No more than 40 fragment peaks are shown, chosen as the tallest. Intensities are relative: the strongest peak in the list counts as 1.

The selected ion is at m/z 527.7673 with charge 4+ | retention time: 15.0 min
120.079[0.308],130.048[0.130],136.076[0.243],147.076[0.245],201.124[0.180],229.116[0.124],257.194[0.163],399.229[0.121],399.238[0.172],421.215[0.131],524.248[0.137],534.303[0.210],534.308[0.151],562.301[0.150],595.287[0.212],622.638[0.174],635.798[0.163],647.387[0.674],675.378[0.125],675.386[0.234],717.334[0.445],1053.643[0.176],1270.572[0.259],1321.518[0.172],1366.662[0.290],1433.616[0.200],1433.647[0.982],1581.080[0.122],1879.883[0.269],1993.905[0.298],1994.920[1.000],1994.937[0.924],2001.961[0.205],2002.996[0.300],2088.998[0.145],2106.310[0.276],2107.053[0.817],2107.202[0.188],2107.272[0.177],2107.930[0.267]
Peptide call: LERYIYNREEFARFDS (0.99)
Elemental formula: C95H138N26O29 | Calculated monoisotopic mass: 2107.0123 Da | Intensity explained: 50% | Bond coverage: 10 of 15 | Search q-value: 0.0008 | Protein: HLA class II histocompatibility antigen, DP beta 1 chain (HLA-DPB1, P04440) | Position in protein: 54-69 | Taxon: Homo sapiens | Order not shown by the fragments: N7-E10, R13-D15
Fragment assignments: 120.079 is imm(F); 136.076 is imm(Y); 399.238 is b(3); 524.248 is y(4); 534.308 is a(4); 562.301 is b(4); 595.287 is y(5); 622.638 is y(14) 3+; 635.798 is y(10) 2+; 647.387 is a(5); 675.386 is b(5); 717.334 is y(11) 2+; 1270.572 is y(10); 1366.662 is b(10); 1433.647 is y(11); 1994.937 is y(15); 2002.996 is b(15)

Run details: The sample was sourced from Homo sapiens. The samples were not digested with a protease. Which instrument? TripleTOF 5600.